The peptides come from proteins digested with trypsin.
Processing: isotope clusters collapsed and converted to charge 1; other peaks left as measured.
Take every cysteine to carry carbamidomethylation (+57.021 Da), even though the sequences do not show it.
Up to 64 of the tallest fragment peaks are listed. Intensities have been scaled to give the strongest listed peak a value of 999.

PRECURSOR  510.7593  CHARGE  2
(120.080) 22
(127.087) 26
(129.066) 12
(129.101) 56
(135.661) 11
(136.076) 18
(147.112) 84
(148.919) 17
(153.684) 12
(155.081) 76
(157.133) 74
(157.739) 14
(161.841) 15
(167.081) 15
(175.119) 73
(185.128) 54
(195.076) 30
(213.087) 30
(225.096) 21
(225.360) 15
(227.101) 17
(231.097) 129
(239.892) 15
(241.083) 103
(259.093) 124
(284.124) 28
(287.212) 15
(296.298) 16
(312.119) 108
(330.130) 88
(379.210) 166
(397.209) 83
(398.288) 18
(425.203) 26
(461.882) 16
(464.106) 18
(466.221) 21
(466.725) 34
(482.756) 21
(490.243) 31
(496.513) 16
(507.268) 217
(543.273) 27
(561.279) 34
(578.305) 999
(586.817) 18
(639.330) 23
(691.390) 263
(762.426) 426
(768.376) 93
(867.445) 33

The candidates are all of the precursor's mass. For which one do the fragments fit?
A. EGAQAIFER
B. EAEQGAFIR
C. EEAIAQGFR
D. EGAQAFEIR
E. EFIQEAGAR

C - EEAIAQGFR. Matching b and y ions: 1 for A, 3 for B, 8 for C, 1 for D and 1 for E.

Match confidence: 99%
Matched peaks:
120.080 → imm F
157.133 → internal-AI-CO
175.119 → y1
185.128 → internal-AI
231.097 → a2
241.083 → b2-H2O
259.093 → b2
312.119 → b3-H2O
330.130 → b3
379.210 → y3
425.203 → b4-H2O
490.243 → y4-NH3
507.268 → y4
561.279 → y5-NH3
578.305 → y5
691.390 → y6
762.426 → y7